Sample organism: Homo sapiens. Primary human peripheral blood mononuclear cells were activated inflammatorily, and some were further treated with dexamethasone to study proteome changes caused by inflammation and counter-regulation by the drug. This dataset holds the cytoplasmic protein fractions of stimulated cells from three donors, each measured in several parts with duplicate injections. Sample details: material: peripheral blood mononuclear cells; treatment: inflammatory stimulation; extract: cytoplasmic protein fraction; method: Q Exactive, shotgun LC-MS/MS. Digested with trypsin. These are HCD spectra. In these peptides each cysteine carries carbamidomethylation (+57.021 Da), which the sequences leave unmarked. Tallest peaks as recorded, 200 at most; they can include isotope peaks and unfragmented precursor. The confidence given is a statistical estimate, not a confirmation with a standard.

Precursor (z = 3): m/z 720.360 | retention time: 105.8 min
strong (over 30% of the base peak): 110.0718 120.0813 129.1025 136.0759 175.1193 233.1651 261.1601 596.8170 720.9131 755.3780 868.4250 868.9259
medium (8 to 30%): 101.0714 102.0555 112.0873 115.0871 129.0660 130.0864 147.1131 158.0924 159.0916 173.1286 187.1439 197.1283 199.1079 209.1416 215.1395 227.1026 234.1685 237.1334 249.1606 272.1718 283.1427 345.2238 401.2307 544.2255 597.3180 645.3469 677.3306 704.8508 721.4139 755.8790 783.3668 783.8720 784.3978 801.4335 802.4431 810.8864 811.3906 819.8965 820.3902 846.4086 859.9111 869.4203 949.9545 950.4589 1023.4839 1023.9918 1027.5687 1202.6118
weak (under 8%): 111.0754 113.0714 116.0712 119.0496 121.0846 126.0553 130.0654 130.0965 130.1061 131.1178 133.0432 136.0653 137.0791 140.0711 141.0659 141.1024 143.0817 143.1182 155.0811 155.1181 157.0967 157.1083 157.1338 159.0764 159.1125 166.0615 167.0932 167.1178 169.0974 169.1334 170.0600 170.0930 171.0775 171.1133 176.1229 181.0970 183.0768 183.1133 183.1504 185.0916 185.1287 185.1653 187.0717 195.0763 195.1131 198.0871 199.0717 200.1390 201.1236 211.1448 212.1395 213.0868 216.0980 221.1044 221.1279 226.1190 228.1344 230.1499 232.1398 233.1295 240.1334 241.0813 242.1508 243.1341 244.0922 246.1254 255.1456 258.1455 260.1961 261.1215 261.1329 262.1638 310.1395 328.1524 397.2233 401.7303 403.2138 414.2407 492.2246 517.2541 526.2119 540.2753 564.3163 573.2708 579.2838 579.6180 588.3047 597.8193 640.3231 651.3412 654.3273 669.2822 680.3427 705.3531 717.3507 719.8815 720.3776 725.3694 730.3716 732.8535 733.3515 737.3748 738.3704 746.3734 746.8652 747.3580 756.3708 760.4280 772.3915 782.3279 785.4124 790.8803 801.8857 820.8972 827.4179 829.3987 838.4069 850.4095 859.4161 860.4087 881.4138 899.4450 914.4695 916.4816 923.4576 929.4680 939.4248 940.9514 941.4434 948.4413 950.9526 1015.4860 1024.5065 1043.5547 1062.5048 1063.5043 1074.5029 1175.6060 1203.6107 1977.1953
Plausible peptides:
1. IFYPETTDIYDRKNMPR (prob. 99%)
Modifications: none
Chemical formula: C97H147N25O29S
Theoretical neutral mass: 2158.0517 Da
Bonds covered: 16 of 16
Protein: Ras GTPase-activating-like protein IQGAP1 (IQGAP1, P46940)
Stretches of unproven order: none
Assignments: 175.1193 (y1); 272.1718 (y2); 403.2138 (y3); 517.2541 (y4); 645.3469 (y5); 401.2307 (y6^2); 916.4816 (y7); 540.2753 (y8^2); 596.8170 (y9^2); 654.3273 (y10^2); 704.8508 (y11^2); 755.3780 (y12^2); 819.8965 (y13^2); 868.4250 (y14^2); 579.2838 (y14^3); 949.9545 (y15^2); 1023.4839 (y16^2); 261.1601 (b2); 157.1083 (y1-H2O); 158.0924 (y1-NH3); 255.1456 (y2-NH3); 899.4450 (y7-NH3); 1175.6060 (y9-NH3); 588.3047 (y9-NH3^2); 746.3734 (y12-H2O^2); 746.8652 (y12-NH3^2); 810.8864 (y13-H2O^2); 859.4161 (y14-H2O^2); 859.9111 (y14-NH3^2); 940.9514 (y15-H2O^2); 733.3515 (b6-H2O); 1062.5048 (b9-H2O); 233.1651 (a2); 199.1079 (int. PE-CO); 227.1026 (int. PE); 233.1295 (int. YP-CO); 261.1215 (int. YP); 310.1395 (int. PET-H2O); 328.1524 (int. PET); 544.2255 (int. PETTD); 102.0555 (immonium E); 112.0873 (immonium R-NH3); 120.0813 (immonium F); 136.0759 (immonium Y); 121.0846 (immonium F+i); 137.0791 (immonium Y+i); 176.1229 (y1+i); 234.1685 (a2+i); 262.1638 (b2+i); 401.7303 (y6^2+i); 579.6180 (y14^3+i); 597.3180 (y9^2+i); 597.8193 (y9^2+2i); 705.3531 (y11^2+i); 755.8790 (y12^2+i); 811.3906 (y13-H2O^2+i); 860.4087 (y14-NH3^2+i); 868.9259 (y14^2+i); 869.4203 (y14^2+2i); 950.4589 (y15^2+i); 950.9526 (y15^2+2i); 1023.9918 (y16^2+i); 1063.5043 (b9-H2O+i)